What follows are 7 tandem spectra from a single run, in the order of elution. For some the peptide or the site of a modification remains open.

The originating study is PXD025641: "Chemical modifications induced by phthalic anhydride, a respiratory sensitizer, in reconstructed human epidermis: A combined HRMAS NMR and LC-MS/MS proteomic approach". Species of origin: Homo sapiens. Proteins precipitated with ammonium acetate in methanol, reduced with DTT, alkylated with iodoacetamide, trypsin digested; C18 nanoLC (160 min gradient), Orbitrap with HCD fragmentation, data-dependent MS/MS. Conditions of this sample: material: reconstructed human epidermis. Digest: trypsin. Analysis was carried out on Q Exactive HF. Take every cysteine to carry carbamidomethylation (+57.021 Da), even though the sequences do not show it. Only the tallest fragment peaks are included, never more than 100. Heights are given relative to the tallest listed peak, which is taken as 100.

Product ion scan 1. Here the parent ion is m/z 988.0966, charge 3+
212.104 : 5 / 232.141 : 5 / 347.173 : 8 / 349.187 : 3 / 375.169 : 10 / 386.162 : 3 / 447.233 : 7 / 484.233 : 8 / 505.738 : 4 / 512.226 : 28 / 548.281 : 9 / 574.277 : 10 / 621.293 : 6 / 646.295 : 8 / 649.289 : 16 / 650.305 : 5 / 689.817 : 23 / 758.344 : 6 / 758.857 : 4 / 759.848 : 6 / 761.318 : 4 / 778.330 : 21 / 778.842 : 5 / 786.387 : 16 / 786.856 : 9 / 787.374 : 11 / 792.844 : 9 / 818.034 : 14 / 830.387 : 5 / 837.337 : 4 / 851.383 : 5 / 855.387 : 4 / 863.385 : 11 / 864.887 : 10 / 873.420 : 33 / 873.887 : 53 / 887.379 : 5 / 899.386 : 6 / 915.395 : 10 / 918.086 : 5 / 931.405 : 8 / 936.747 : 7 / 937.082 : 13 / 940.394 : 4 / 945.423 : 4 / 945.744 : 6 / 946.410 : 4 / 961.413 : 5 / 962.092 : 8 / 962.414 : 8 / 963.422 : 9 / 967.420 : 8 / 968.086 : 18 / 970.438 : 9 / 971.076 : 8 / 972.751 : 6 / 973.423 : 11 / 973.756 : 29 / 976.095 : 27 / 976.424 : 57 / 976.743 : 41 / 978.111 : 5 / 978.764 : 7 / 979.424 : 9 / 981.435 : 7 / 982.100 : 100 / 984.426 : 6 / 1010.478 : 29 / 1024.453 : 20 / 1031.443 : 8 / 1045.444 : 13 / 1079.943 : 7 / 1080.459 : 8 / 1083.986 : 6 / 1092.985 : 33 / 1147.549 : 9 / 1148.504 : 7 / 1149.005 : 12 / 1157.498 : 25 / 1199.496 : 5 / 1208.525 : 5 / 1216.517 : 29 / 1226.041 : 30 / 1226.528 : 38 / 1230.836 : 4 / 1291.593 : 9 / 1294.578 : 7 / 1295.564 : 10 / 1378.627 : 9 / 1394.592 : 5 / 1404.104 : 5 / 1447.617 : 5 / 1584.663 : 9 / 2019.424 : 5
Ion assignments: 232.141 y2+ | 447.233 y4+ | 548.281 y5+ | 786.387 y7+ | 873.420 y8+ | 1010.478 y9+ | 505.738 y9++ | 1147.549 y10+ | 574.277 y10++ | 1291.593 y12+ | 646.295 y12++ | 1378.627 y13+ | 689.817 y13++ | 758.344 y14++ | 786.856 y15++ | 873.887 y17++ | 931.405 y18++ | 1024.453 y20++ | 1092.985 y21++ | 1226.041 y23++ | 1294.578 y24++ | 863.385 y24+++ | 936.747 y26+++ | 212.104 b2+ | 375.169 b3+ | 512.226 b4+ | 649.289 b5+ | 778.330 b6+ | 915.395 b7+ | 1216.517 b10+ | 1447.617 b13+ | 1584.663 b14+ | 792.844 b14++ | 1045.444 b19++ | 1157.498 b21++ | 1394.592 b26++ | 864.887 y17-H2O++ | 1083.986 y21-H2O++ | 1148.504 y22-H2O++ | 1149.005 y22-NH3++ | 984.426 b8-H2O+ | 1199.496 b10-NH3+ | 899.386 b17-H2O++ | 1079.943 b20-H2O++ | 347.173 a3+ | 484.233 a4+ | 621.293 a5+ | 982.100 prec-H2O+++ | 937.082 y26+++ isotope
Assignment: (+26)-QGYHHEHSVDSSGHSGSHHSHTTSQGR, probability 90%

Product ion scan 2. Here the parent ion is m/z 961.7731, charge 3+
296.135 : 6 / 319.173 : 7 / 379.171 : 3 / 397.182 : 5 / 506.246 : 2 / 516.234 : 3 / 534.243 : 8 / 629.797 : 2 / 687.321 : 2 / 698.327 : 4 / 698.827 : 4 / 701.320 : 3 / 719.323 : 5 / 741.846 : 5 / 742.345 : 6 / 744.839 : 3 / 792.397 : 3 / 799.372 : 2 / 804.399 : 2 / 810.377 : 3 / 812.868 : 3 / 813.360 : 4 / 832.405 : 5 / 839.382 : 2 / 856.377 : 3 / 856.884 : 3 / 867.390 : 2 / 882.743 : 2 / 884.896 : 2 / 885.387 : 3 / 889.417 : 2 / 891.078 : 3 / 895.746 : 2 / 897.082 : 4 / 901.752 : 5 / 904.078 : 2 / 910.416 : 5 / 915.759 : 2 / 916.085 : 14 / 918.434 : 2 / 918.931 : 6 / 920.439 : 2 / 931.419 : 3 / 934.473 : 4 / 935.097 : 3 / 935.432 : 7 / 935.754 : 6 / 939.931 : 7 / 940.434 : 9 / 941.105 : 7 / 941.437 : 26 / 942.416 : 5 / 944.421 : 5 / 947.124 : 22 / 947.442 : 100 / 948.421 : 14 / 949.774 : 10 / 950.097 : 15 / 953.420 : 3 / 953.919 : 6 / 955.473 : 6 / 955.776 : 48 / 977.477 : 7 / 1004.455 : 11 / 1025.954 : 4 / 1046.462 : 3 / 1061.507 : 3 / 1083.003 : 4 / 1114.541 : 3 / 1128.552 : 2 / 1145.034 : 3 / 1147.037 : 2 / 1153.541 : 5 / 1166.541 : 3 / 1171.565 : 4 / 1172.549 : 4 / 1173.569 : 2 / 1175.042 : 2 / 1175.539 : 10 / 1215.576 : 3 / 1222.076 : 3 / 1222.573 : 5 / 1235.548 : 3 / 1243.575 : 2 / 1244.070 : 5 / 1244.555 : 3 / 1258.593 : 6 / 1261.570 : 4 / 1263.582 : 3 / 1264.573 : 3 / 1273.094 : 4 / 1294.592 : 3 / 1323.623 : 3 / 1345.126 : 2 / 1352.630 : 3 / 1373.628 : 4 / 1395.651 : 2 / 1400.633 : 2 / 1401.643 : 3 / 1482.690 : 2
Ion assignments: 319.173 y3+ | 792.397 y7+ | 977.477 y9+ | 1114.541 y10+ | 1171.565 y11+ | 1258.593 y12+ | 629.797 y12++ | 1395.651 y13+ | 698.327 y13++ | 1482.690 y14+ | 741.846 y14++ | 810.377 y15++ | 939.931 y18++ | 1025.954 y20++ | 1175.042 y23++ | 1243.575 y24++ | 915.759 y27+++ | 296.135 b3+ | 397.182 b4+ | 534.243 b5+ | 719.323 b7+ | 832.405 b8+ | 889.417 b9+ | 1004.455 b10+ | 1263.582 b13+ | 1400.633 b14+ | 812.868 b16++ | 856.377 b17++ | 884.896 b18++ | 953.420 b19++ | 1153.541 y11-H2O+ | 931.419 y18-NH3++ | 1166.541 y23-NH3++ | 379.171 b4-H2O+ | 516.234 b5-H2O+ | 701.320 b7-H2O+ | 944.421 b19-H2O++ | 506.246 a5+ | 955.776 prec-NH3+++ | 698.827 y13++ isotope | 742.345 y14++ isotope | 856.884 b17++ isotope | 940.434 y18++ isotope | 953.919 b19++ isotope | 1175.539 y23++ isotope | 1244.070 y24++ isotope | 1401.643 b14+ isotope
Assignment: HGTTHGQIGDTTGHSHSGHGQSTQ(deam)RGSR isolated at M+1, probability 75% / HGTTHGQIGDTTGHSHSGHGQ(deam)STQRGSR isolated at M+1, probability 15%

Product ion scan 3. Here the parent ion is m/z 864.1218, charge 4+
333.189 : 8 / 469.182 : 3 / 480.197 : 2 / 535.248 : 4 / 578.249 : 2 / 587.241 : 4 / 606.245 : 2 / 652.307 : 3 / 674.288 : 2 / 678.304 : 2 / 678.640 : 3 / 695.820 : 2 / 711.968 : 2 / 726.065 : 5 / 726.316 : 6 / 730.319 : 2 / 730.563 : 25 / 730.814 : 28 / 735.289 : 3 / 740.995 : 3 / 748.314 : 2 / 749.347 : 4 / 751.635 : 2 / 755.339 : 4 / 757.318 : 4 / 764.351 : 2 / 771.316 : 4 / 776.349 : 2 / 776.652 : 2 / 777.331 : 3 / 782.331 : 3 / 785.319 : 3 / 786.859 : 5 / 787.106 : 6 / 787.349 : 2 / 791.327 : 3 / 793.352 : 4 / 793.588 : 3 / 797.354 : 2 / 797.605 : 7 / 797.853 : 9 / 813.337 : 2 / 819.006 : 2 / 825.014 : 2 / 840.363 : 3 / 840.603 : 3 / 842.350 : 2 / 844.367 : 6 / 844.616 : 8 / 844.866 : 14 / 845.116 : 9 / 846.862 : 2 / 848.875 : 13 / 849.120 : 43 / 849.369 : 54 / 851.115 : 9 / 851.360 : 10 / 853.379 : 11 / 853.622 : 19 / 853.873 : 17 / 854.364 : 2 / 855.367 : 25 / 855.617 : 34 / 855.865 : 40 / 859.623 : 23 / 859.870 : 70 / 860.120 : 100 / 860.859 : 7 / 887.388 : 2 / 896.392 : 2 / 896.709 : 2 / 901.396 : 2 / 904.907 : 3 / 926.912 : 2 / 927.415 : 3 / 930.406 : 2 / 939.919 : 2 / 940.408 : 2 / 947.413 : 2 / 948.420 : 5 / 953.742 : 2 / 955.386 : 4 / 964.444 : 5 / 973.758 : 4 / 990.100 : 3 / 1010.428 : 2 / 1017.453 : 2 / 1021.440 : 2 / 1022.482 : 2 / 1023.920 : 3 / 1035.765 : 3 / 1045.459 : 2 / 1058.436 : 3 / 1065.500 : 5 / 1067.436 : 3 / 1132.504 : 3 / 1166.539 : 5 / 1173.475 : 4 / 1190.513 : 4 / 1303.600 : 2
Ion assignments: 333.189 y3+ | 535.248 y5+ | 749.347 y7+ | 964.444 y9+ | 1065.500 y10+ | 1166.539 y11+ | 1303.600 y12+ | 652.307 y12++ | 695.820 y13++ | 764.351 y14++ | 904.907 y17++ | 948.420 y18++ | 678.304 y19+++ | 1045.459 y20++ | 726.316 y21+++ | 1132.504 y22++ | 755.339 y22+++ | 901.396 y26+++ | 990.100 y28+++ | 1035.765 y29+++ | 1190.513 b10+ | 973.758 b27+++ | 947.413 y9-NH3+ | 896.392 y17-NH3++ | 939.919 y18-NH3++ | 469.182 b4-NH3+ | 606.245 b5-NH3+ | 735.289 b6-NH3+ | 480.197 b8-NH3++ | 1058.436 b9-NH3+ | 1173.475 b10-NH3+ | 587.241 b10-NH3++ | 771.316 b14-NH3++ | 955.386 b18-NH3++ | 1023.920 b19-NH3++ | 1067.436 b20-NH3++ | 859.623 prec-H2O++++ | 859.870 prec-NH3++++ | 678.640 y19+++ isotope | 860.120 prec-NH3++++ isotope
Assignment: QGYHHEHSVDSSGHSGSHHSHTTSQGR(cit)SDASR, probability 90%

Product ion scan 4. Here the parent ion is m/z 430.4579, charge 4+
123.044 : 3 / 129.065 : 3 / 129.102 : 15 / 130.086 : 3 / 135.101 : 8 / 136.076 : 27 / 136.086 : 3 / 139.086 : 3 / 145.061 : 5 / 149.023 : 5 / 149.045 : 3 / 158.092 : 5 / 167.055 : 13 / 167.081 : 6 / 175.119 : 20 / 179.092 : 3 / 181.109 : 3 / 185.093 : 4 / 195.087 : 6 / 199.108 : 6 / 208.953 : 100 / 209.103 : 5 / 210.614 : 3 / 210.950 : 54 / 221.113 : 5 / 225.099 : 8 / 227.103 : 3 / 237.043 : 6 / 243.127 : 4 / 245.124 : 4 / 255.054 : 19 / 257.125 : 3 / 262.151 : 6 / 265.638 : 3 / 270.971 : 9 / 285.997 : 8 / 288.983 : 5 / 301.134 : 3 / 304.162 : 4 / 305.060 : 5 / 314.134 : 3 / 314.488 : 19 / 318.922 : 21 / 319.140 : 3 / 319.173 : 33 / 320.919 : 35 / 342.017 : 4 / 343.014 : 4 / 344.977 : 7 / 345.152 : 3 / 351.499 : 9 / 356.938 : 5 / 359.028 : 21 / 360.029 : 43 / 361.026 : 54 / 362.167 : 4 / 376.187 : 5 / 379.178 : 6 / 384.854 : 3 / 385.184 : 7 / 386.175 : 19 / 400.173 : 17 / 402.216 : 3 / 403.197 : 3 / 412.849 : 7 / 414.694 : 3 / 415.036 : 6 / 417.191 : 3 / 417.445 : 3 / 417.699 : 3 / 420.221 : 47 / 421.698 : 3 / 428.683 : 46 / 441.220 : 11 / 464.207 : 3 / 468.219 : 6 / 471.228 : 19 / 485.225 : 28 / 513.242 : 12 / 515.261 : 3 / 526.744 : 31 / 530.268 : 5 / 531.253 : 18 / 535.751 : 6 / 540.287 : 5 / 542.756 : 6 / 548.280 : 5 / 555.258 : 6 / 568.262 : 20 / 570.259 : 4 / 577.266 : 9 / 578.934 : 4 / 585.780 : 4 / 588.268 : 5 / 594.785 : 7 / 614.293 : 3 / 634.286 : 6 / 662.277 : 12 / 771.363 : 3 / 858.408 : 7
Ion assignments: 175.119 y1+ | 262.151 y2+ | 319.173 y3+ | 420.221 y4+ | 210.614 y4++ | 548.280 y5+ | 209.103 b2+ | 662.277 b5+ | 400.173 b6++ | 428.683 b7++ | 485.225 b8++ | 535.751 b9++ | 158.092 y1-NH3+ | 245.124 y2-NH3+ | 403.197 y4-NH3+ | 530.268 y5-H2O+ | 531.253 y5-NH3+ | 265.638 y5-H2O++ | 526.744 b9-H2O++ | 577.266 b10-H2O++ | 181.109 a2+ | 634.286 a5+ | 136.076 Imm-Y
Assignment: HAHYH(ox)HGLTTQTGSR, probability 25% / HAH(ox)YHHGLTTQTGSR, probability 25% / H(ox)AHYHHGLTTQTGSR, probability 20% / other, probability 30%
Too few site-determining ions to place the modification firmly.

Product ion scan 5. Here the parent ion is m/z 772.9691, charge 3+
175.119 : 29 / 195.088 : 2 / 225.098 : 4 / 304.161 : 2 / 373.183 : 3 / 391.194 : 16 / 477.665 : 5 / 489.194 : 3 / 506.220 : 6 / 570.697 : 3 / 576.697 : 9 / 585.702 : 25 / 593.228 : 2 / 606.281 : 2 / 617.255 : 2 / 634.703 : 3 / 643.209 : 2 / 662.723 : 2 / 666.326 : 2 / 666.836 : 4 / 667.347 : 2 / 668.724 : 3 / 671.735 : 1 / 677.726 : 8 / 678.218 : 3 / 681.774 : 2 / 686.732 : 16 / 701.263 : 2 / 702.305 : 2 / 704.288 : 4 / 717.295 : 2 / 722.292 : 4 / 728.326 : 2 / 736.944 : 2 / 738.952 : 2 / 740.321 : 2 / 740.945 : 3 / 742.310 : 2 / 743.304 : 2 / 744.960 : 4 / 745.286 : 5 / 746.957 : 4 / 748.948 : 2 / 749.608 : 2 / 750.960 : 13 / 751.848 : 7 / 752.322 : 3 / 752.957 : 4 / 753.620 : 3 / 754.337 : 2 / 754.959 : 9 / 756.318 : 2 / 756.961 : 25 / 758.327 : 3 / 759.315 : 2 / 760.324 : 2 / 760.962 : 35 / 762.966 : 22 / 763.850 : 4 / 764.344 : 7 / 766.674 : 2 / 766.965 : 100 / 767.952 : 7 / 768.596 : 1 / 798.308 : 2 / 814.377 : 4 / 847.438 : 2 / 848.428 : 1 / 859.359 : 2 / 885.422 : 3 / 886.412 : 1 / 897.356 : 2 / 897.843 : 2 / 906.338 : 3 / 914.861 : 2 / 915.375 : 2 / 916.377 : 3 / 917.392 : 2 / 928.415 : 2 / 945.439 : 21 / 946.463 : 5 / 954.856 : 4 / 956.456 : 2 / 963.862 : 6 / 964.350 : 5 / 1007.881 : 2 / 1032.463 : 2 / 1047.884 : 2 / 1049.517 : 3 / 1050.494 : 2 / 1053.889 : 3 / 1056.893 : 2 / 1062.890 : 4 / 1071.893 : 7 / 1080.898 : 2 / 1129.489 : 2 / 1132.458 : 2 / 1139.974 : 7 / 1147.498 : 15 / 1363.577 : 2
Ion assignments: 175.119 y1+ | 304.161 y2+ | 391.194 y3+ | 506.220 y4+ | 722.292 y6+ | 859.359 y7+ | 916.377 y8+ | 585.702 y10++ | 643.209 y11++ | 686.732 y12++ | 1080.898 y20++ | 945.439 b9+ | 1032.463 b10+ | 1147.498 b11+ | 701.263 b13++ | 798.308 b15++ | 906.338 b17++ | 963.862 b18++ | 1071.893 b20++ | 373.183 y3-H2O+ | 489.194 y4-NH3+ | 617.255 y5-H2O+ | 704.288 y6-H2O+ | 576.697 y10-H2O++ | 634.703 y11-NH3++ | 677.726 y12-H2O++ | 678.218 y12-NH3++ | 928.415 b9-NH3+ | 1129.489 b11-H2O+ | 954.856 b18-H2O++ | 1062.890 b20-H2O++ | 766.965 prec-H2O+++ | 195.088 int(GH) | 225.098 int(HS)
Assignment: RQGSSVSQDSDSEGHSEDSER and a calcium ion in place of two protons (+37.947 Da), position not fixed by the fragments, probability 90%

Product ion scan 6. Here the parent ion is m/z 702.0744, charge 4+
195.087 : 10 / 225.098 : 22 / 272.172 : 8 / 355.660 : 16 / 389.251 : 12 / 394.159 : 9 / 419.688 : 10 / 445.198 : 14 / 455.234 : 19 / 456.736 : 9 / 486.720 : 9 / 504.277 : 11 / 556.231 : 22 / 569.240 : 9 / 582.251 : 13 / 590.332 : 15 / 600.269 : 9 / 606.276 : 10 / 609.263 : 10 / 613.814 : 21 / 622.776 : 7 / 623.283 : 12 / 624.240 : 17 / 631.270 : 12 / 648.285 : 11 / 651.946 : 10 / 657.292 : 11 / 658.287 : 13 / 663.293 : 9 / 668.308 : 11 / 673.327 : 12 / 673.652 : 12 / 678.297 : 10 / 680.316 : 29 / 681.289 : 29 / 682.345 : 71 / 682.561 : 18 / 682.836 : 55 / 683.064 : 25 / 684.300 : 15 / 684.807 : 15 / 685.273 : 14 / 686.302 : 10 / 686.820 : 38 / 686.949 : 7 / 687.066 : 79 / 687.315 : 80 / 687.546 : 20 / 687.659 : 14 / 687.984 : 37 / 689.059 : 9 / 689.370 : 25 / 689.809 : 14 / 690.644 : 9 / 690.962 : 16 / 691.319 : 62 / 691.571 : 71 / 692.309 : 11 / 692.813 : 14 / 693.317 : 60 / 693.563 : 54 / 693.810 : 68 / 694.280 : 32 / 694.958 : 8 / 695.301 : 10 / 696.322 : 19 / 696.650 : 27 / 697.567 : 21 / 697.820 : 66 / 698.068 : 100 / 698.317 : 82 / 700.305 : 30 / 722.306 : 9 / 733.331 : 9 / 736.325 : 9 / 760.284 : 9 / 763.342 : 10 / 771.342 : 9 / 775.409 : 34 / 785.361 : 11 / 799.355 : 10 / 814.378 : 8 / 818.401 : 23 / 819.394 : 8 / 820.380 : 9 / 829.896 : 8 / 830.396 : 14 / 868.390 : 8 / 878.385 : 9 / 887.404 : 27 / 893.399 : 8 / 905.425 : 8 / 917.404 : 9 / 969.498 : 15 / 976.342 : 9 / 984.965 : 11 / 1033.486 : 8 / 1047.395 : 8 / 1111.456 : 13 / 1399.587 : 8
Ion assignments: 389.251 y3+ | 504.277 y4+ | 818.401 y7+ | 1033.486 y9+ | 829.896 y15++ | 887.404 y16++ | 394.159 b7-NH3++ | 697.567 prec-NH3++++ | 697.820 prec-NH3++++ isotope | 698.068 prec-NH3++++ 2nd isotope | 698.317 prec-NH3++++ 3rd isotope | 830.396 y15++ isotope
Assignment: QGSHHEQARDSSRHSASQEGQDTIR isolated at M+1, probability 75% / Q(deam)GSHHEQARDSSRHSASQEGQDTIR, probability 5% / other, probability 20%
A deamidated peptide is hard to tell from a heavier isotope of the unmodified one.

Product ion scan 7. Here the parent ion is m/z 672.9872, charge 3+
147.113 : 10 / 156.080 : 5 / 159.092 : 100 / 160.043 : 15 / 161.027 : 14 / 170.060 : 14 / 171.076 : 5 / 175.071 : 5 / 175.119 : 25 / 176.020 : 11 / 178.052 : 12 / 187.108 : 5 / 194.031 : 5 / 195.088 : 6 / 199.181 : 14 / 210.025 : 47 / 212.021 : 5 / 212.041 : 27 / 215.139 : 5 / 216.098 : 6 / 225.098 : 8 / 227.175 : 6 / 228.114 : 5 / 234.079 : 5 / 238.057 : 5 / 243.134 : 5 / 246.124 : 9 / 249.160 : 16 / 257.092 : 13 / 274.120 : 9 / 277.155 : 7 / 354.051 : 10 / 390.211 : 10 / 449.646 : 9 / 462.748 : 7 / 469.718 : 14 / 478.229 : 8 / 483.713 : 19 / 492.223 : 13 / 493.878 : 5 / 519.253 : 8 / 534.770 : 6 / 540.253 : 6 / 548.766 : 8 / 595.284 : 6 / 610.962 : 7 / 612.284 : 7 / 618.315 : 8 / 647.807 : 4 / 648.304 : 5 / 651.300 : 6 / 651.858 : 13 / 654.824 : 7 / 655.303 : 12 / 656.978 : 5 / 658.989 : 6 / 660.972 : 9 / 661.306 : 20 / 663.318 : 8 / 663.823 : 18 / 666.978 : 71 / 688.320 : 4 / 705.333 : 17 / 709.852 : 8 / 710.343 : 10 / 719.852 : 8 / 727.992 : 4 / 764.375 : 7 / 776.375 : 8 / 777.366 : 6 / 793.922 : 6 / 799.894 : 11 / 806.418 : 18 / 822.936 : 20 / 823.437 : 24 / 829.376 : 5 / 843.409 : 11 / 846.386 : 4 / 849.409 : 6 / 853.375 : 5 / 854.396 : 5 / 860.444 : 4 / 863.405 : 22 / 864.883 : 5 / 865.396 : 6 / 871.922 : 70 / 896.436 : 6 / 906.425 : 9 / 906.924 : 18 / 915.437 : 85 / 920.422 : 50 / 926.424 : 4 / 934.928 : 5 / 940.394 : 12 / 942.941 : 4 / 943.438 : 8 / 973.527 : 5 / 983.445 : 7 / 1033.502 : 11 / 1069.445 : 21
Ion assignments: 175.119 y1+ | 390.211 y3+ | 519.253 y4+ | 705.333 y5+ | 776.375 y6+ | 863.405 y7+ | 920.422 y8+ | 1033.502 y9+ | 764.375 y13++ | 799.894 y14++ | 843.409 y15++ | 871.922 y16++ | 915.437 y17++ | 274.120 b2+ | 846.386 b8+ | 983.445 b9+ | 492.223 b9++ | 548.766 b10++ | 906.425 y17-H2O++ | 906.924 y17-NH3++ | 483.713 b9-NH3++ | 540.253 b10-NH3++ | 612.284 b12-NH3++ | 246.124 a2+ | 666.978 prec-NH3+++ | 216.098 int(QS) | 159.092 Imm-W
Assignment: WSGSASRNHLGSAWEQSR isolated at M+1, probability 99%